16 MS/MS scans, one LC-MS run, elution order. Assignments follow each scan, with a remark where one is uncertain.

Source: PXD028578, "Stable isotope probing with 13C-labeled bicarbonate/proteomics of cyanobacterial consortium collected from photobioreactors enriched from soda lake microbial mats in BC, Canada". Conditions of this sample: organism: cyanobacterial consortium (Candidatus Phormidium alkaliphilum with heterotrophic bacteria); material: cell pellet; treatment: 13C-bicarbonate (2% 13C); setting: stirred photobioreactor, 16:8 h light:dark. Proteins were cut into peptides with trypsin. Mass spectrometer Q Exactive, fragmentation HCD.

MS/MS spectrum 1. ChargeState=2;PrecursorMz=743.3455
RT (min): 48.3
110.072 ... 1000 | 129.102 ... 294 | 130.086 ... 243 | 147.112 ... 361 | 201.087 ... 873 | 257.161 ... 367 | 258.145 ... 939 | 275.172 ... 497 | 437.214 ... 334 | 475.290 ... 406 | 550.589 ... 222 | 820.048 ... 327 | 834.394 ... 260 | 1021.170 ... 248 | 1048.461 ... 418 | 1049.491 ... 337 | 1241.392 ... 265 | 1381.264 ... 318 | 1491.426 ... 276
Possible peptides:
  AEVHDVEDDTVQK as its M+1 isotope 99%
Mods: none
Fragment assignments: y1 = 147.112; y2 = 275.172; y4 = 475.290; y7 = 834.394; b2 = 201.087; b4 = 437.214; y1-H2O = 129.102; y1-NH3 = 130.086; y2-H2O = 257.161; y2-NH3 = 258.145; imm(H) = 110.072

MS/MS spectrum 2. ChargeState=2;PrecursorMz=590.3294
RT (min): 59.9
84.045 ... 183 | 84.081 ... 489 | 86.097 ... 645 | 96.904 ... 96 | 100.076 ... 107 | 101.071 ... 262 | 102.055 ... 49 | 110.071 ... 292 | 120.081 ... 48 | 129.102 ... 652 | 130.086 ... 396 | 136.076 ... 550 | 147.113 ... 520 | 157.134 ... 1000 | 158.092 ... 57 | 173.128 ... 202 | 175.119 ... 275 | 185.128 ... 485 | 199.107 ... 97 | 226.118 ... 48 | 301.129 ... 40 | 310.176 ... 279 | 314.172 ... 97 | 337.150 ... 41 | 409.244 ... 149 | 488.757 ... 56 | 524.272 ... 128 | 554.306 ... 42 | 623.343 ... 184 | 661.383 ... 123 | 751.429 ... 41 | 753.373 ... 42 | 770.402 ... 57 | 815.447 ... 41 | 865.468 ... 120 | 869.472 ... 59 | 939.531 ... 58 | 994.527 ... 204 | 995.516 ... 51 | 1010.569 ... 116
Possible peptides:
  ALENKVDVYK as its M+1 isotope 99%
Mods: none
Fragment assignments: y1 = 147.113; y2 = 310.176; y3 = 409.244; y4 = 524.272; y5 = 623.343; y6 = 751.429; y8 = 994.527; y9++ = 554.306; b2 = 185.128; b3 = 314.172; b7 = 770.402; b8 = 869.472; y1-H2O = 129.102; y1-NH3 = 130.086; y8-H2O++ = 488.757; b7-NH3 = 753.373; a2 = 157.134; imm(E-H2O) = 84.045; imm(K-NH3) = 84.081; imm(L/I) = 86.097; imm(E) = 102.055; imm(Y) = 136.076

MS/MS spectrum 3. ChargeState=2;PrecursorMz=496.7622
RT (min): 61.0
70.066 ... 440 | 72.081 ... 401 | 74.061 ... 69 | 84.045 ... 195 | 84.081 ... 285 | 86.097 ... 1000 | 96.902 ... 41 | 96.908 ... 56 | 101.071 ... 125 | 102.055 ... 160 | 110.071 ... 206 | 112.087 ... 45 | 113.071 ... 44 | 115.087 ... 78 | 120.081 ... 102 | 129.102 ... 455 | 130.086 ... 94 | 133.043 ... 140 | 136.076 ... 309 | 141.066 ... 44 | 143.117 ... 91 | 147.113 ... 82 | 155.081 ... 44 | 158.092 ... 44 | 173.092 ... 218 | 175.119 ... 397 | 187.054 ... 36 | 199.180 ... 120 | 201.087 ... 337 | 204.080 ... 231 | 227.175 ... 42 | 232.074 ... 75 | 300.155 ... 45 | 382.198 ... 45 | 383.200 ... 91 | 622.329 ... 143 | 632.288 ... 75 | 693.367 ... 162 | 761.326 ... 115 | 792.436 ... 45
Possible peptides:
  EAVATRAM[Oxidation]K 99%
Mods: oxidation on M8
Fragment assignments: y1 = 147.113; y5 = 622.329; y6 = 693.367; y7 = 792.436; b2 = 201.087; b3 = 300.155; y1-H2O = 129.102; y1-NH3 = 130.086; a1 = 102.055; a2 = 173.092; imm(V) = 72.081; imm(T) = 74.061; imm(E-H2O) = 84.045; imm(K-NH3) = 84.081; imm(R-NH3) = 112.087

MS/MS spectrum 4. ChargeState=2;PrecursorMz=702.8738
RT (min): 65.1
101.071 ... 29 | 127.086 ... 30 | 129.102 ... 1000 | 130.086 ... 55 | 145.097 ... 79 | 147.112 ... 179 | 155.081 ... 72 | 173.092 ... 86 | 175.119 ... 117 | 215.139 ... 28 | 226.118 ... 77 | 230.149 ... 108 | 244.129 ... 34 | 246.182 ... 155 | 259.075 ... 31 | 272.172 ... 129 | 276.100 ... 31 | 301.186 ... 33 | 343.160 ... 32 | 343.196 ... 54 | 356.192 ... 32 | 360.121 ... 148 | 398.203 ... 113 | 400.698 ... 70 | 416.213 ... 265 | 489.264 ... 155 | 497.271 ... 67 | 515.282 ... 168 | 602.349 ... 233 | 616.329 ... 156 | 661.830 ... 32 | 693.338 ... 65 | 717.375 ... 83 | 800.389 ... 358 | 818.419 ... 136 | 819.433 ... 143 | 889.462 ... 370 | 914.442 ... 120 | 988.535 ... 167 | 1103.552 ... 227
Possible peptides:
  ATKDVATDIGGEVK as its M+1 isotope 99%
Mods: none
Fragment assignments: y1 = 147.112; y2 = 246.182; y5 = 489.264; y6 = 602.349; y7 = 717.375; y8 = 818.419; y9 = 889.462; y10 = 988.535; y11 = 1103.552; y12++ = 616.329; b2 = 173.092; b3 = 301.186; b4 = 416.213; b5 = 515.282; y1-H2O = 129.102; y1-NH3 = 130.086; b2-H2O = 155.081; b4-H2O = 398.203; b5-H2O = 497.271; a2 = 145.097; int TK = 230.149; int KD = 244.129; int DIGG = 343.160; int KDV = 343.196

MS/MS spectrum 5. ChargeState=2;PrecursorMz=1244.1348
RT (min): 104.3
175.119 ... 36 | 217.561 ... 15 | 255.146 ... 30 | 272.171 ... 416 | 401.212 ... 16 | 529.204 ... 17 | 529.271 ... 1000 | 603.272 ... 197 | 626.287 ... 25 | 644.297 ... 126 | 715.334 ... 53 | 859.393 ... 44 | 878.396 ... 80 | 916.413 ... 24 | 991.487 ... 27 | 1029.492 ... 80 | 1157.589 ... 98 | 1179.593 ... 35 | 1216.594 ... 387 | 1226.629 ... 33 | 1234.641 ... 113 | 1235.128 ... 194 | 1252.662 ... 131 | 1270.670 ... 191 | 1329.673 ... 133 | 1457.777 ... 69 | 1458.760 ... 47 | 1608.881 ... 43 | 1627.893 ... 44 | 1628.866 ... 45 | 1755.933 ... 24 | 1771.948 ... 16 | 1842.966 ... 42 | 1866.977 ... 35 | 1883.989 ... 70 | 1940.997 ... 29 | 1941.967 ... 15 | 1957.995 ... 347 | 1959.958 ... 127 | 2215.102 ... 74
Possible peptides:
  KGQSSDQQGLKLPQIYAN[Deamidated]GAEPR as its M+1 isotope 90%
Mods: deamidation on N18
Fragment assignments: y1 = 175.119; y2 = 272.171; y5 = 529.271; y6 = 644.297; y7 = 715.334; y8 = 878.396; y9 = 991.487; y11 = 1216.594; y12 = 1329.673; y13 = 1457.777; y15 = 1627.893; y16 = 1755.933; y17 = 1883.989; y22++ = 1179.593; b4 = 401.212; b6 = 603.272; b8 = 859.393; b9 = 916.413; b10 = 1029.492; b11 = 1157.589; b12 = 1270.670; b15 = 1608.881; b16 = 1771.948; b17 = 1842.966; b18 = 1957.995; b21 = 2215.102; y2-NH3 = 255.146; y6-H2O = 626.287; y17-NH3 = 1866.977; b12-H2O = 1252.662; precursor-H2O++ = 1234.641; precursor-NH3++ = 1235.128

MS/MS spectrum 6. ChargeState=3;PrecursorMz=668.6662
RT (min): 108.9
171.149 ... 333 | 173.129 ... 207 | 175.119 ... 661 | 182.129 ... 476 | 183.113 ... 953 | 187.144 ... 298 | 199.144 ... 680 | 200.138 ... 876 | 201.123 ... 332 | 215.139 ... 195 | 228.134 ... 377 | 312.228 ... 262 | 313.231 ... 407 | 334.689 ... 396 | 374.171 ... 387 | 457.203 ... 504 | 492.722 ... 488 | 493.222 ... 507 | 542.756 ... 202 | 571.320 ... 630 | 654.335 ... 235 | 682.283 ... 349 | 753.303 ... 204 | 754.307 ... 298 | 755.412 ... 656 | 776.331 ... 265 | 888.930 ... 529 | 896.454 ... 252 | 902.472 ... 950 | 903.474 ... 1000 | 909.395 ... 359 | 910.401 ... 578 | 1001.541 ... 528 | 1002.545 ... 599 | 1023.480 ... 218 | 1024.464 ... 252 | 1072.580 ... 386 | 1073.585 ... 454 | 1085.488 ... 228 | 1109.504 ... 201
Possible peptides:
  QVYAC[Carbamidomethyl]ATHAVFSPPAVER as its M+1 isotope 90%
Mods: carbamidomethylation on C5
Fragment assignments: y1 = 175.119; y5 = 571.320; y6++ = 334.689; y8 = 902.472; y9 = 1001.541; y10 = 1072.580; b2 = 228.134; b3-NH3 = 374.171; b8-H2O++ = 457.203; b9-H2O++ = 492.722; a2 = 200.138; b9-H2O++ iso1 = 493.222; y8 iso1 = 903.474; y9 iso1 = 1002.545; y10 iso1 = 1073.585

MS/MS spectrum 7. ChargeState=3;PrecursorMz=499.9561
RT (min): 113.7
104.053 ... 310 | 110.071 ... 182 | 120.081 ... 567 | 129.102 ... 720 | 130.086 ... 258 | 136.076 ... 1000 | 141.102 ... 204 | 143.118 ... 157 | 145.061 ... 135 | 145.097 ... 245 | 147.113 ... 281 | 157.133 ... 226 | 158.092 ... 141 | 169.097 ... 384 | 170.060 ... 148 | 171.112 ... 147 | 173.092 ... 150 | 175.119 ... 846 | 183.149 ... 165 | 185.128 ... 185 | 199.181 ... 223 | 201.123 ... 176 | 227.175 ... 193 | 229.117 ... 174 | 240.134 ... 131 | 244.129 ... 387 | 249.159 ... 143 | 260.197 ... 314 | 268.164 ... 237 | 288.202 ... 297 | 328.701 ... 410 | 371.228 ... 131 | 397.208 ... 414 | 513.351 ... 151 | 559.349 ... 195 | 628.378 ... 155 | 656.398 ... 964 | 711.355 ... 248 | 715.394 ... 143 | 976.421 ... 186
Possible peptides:
  QKVPSGMLPAVELK as its M+1 isotope 90%
Mods: none
Fragment assignments: y1 = 147.113; y2 = 260.197; y5 = 559.349; y6 = 656.398; y6++ = 328.701; y1-H2O = 129.102; y1-NH3 = 130.086; y3-H2O = 371.228; b2-NH3 = 240.134; b2-H2O++ = 120.081; b7-NH3 = 711.355; int PAV = 268.164; int PAVE = 397.208; imm(M) = 104.053

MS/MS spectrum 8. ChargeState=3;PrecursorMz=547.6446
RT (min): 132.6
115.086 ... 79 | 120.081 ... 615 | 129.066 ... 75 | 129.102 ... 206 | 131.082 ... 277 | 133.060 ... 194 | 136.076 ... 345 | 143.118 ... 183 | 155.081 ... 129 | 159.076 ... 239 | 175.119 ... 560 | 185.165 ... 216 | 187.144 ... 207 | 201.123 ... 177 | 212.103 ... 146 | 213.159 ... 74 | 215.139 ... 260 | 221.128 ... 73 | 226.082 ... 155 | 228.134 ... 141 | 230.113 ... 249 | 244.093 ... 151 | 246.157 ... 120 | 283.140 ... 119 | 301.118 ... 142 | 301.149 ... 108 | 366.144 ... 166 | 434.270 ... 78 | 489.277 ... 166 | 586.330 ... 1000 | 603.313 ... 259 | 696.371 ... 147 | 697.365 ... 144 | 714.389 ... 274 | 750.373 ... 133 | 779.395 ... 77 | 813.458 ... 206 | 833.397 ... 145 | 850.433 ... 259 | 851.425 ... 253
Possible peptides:
  SAAAAGITAIVQPGGSIR as its M+1 isotope 90%
Mods: none
Fragment assignments: y1 = 175.119; y5 = 489.277; y6 = 586.330; y8 = 813.458; b2 = 159.076; b3 = 230.113; b4 = 301.149; y7-NH3 = 697.365; b3-H2O = 212.103; b4-H2O = 283.140; b9-H2O = 696.371; a2 = 131.082; int AG = 129.066; int PG = 155.081; int IV-CO = 185.165; int IT-CO = 187.144; int SI = 201.123; int IV = 213.159; int IT = 215.139; int VQ = 228.134

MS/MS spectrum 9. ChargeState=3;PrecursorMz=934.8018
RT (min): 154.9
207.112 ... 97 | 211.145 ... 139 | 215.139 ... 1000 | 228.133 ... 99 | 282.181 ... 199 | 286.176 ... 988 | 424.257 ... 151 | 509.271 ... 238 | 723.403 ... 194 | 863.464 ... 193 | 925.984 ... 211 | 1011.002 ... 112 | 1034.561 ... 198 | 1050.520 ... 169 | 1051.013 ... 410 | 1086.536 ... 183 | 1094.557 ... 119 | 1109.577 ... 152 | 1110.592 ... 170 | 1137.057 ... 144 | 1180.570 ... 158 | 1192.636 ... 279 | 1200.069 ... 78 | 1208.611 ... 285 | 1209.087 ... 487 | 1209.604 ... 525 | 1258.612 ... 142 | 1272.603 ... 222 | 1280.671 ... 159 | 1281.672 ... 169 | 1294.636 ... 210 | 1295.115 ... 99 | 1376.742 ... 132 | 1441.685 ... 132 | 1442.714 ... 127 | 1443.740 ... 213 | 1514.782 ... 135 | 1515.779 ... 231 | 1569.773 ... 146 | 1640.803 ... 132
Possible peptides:
  TLAVGSTAPDFTAKDTN[Deamidated]GDTITLSQFK as its M+2 isotope 60%
  another sequence or form 40%
Fragment assignments: y4 = 509.271; y6 = 723.403; y10 = 1109.577; y19++ = 1050.520; b2 = 215.139; b3 = 286.176; y9-H2O = 1034.561; y23-NH3++ = 1200.069; b5-H2O = 424.257; int AVG = 228.133; y19++ iso1 = 1051.013

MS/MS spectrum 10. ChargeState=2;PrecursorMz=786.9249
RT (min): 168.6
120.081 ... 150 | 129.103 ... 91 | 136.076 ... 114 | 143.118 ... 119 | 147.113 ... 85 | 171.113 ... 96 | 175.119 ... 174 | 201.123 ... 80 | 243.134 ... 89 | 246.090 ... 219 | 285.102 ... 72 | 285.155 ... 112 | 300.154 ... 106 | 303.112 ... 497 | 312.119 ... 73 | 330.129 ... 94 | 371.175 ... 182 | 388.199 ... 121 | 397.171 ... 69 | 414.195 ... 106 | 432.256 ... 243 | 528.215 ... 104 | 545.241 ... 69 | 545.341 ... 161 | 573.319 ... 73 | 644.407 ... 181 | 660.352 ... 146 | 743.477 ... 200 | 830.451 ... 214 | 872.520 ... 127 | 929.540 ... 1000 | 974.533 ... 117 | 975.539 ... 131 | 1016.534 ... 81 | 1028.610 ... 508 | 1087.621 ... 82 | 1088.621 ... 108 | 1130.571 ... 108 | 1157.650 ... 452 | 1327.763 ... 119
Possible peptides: unidentified

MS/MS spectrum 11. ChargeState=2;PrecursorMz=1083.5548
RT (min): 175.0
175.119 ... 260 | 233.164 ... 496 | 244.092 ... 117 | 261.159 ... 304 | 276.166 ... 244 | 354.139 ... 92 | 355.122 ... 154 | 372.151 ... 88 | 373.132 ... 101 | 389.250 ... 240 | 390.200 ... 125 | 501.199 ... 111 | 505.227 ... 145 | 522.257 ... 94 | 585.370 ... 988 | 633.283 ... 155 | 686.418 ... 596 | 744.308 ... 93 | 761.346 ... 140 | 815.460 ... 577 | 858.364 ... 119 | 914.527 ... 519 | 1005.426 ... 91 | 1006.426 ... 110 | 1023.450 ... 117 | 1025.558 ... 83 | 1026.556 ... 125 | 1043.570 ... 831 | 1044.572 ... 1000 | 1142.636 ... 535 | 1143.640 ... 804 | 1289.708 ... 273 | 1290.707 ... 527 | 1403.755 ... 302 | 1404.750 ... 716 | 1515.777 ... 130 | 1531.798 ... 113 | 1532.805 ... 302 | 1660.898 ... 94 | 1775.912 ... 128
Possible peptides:
  FLEDQQNFVEVETPVLTR as its M+2 isotope 95%
Mods: none
Fragment assignments: y1 = 175.119; y2 = 276.166; y3 = 389.250; y5 = 585.370; y6 = 686.418; y7 = 815.460; y8 = 914.527; y9 = 1043.570; y10 = 1142.636; y11 = 1289.708; y12 = 1403.755; y13 = 1531.798; b2 = 261.159; b3 = 390.200; b4 = 505.227; b5 = 633.283; b6 = 761.346; y9-H2O = 1025.558; b7-NH3 = 858.364; b8-NH3 = 1005.426; a2 = 233.164; int DQ = 244.092; int EDQ-H2O = 355.122; int DQQ = 372.151; int EDQ = 373.132; b8-NH3 iso1 = 1006.426; y9-H2O iso1 = 1026.556; y9 iso1 = 1044.572; y10 iso1 = 1143.640; y11 iso1 = 1290.707; y12 iso1 = 1404.750; y13 iso1 = 1532.805

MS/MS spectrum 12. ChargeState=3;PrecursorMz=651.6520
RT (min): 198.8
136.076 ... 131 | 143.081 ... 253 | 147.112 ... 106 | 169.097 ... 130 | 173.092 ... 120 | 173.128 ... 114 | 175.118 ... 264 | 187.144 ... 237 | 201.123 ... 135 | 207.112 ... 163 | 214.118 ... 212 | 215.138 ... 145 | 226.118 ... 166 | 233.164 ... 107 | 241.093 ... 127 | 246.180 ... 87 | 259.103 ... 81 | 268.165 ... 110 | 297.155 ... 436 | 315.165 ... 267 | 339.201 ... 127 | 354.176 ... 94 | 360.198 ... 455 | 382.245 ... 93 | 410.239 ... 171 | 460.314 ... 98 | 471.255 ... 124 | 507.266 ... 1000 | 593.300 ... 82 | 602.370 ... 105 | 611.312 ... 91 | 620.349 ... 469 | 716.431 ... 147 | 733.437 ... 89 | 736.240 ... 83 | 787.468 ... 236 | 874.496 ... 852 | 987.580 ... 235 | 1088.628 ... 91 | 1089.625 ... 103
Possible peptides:
  GNSLLFGDEGN[Deamidated]DLLFGQR 55%
  GNSLLFGDEGNDLLFGQR as its M+1 isotope 25%
  another sequence or form 20%
Fragment assignments for the leading candidate: y1 = 175.118; y3 = 360.198; y4 = 507.266; y5 = 620.349; y6 = 733.437; b3 = 259.103; b3-H2O = 241.093; b4-H2O = 354.176; int NSL-H2O = 297.155; int NSL = 315.165

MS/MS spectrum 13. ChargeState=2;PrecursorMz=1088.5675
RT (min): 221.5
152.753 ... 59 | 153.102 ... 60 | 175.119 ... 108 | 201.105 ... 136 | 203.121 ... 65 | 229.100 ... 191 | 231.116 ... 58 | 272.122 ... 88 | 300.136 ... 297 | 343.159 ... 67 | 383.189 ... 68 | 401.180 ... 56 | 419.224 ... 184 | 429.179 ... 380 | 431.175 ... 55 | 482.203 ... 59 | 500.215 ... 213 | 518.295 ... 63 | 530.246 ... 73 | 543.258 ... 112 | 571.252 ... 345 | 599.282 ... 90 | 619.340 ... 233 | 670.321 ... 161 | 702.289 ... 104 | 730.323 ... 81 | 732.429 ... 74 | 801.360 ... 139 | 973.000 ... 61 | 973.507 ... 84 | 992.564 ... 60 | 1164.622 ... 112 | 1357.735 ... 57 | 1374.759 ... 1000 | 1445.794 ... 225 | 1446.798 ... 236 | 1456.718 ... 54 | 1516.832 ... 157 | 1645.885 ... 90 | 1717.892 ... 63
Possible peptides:
  VMPMAQ[Deamidated]AAPLGDLFITVTGNK as its M+1 isotope 90%
Mods: deamidation on Q6
Fragment assignments: y4 = 419.224; y5 = 518.295; y6 = 619.340; y7 = 732.429; y11 = 1164.622; y13 = 1374.759; y14 = 1445.794; y15 = 1516.832; y16 = 1645.885; y19++ = 973.000; b2 = 231.116; b5 = 530.246; b7 = 730.323; b8 = 801.360; y13-NH3 = 1357.735; a2 = 203.121; int MP-CO = 201.105; int MP = 229.100; int AQ[Deamidated]A = 272.122; int PMA = 300.136; int AQ[Deamidated]AA = 343.159; int PLGD = 383.189; int PMAQ[Deamidated] = 429.179; int MPMA = 431.175; int PMAQ[Deamidated]A = 500.215; int PMAQ[Deamidated]AA = 571.252; y19++ iso1 = 973.507; y14 iso1 = 1446.798

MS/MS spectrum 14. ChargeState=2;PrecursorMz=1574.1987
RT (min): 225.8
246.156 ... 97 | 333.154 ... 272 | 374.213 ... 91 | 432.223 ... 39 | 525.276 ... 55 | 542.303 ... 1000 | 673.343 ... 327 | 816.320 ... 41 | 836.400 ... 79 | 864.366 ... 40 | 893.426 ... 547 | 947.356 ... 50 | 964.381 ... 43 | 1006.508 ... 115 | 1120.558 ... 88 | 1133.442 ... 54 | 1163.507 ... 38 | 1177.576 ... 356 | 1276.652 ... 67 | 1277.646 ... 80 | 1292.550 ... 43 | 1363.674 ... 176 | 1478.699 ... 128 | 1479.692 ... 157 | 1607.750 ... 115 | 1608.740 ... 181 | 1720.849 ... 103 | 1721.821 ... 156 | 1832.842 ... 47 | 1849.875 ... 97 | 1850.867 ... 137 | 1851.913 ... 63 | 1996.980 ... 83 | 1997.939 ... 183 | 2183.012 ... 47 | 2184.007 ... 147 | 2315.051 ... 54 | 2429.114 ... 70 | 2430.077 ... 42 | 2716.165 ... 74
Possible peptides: unidentified

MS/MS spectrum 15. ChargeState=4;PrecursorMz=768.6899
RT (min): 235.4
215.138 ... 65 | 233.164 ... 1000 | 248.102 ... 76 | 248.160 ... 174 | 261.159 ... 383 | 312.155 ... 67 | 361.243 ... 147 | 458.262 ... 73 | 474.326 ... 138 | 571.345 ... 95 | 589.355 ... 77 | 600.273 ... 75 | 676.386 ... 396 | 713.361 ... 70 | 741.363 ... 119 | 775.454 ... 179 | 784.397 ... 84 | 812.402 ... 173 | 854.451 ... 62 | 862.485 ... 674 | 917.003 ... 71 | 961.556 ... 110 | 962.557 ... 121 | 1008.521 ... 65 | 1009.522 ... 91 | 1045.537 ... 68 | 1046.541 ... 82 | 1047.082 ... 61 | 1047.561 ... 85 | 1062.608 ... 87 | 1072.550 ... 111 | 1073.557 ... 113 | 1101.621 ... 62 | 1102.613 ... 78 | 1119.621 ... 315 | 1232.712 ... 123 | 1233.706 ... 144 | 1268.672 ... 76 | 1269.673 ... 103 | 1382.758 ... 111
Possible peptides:
  LFANTGIHFAPVIKDTLLGTVSVSDILTK as its M+1 isotope 99%
Mods: none
Fragment assignments: y2 = 248.160; y3 = 361.243; y4 = 474.326; y5 = 589.355; y6 = 676.386; y7 = 775.454; y8 = 862.485; y9 = 961.556; y10 = 1062.608; y11 = 1119.621; y12 = 1232.712; b2 = 261.159; b8 = 854.451; b10 = 1072.550; b12 = 1268.672; y5-H2O = 571.345; y11-H2O = 1101.621; b20-NH3++ = 1047.082; a2 = 233.164; int TL = 215.138; int IKDT = 458.262; y9 iso1 = 962.557; b10 iso1 = 1073.557; y12 iso1 = 1233.706; b12 iso1 = 1269.673

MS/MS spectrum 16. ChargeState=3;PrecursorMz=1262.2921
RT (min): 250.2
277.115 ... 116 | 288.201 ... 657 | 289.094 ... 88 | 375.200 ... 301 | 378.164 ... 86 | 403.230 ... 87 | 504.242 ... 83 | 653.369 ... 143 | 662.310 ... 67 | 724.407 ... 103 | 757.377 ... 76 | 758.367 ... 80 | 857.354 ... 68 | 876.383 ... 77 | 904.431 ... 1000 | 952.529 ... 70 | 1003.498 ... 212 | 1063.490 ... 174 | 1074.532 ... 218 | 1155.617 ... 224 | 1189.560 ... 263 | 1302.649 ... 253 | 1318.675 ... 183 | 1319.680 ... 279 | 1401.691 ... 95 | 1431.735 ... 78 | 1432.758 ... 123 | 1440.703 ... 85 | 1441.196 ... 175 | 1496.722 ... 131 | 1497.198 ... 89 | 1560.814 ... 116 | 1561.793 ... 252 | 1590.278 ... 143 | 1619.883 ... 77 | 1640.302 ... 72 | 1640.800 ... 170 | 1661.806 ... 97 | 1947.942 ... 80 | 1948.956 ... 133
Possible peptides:
  NLFETGLQC[Carbamidomethyl]SELDTLIC[Carbamidomethyl]QVEIYGFN[Deamidated]LAHLDIR as its M+2 isotope 65%
  NLFETGLQC[Carbamidomethyl]SELDTLIC[Carbamidomethyl]Q[Deamidated]VEIYGFNLAHLDIR as its M+2 isotope 15%
  NLFETGLQC[Carbamidomethyl]SELDTLIC[Carbamidomethyl]QVEIYGFNLAHLDIR as its M+3 isotope 5%
Fragment assignments for the leading candidate: y2 = 288.201; y3 = 403.230; y5 = 653.369; y6 = 724.407; y8 = 952.529; y11 = 1319.680; y12 = 1432.758; y13 = 1561.793; y16 = 1948.956; y24++ = 1440.703; y28++ = 1640.302; b3 = 375.200; b4 = 504.242; b6 = 662.310; b9 = 1063.490; y11-NH3 = 1302.649; b7-H2O = 757.377; b7-NH3 = 758.367; int FE = 277.115; int QC[Carbamidomethyl] = 289.094; int FET = 378.164; y24++ iso1 = 1441.196; y28++ iso1 = 1640.800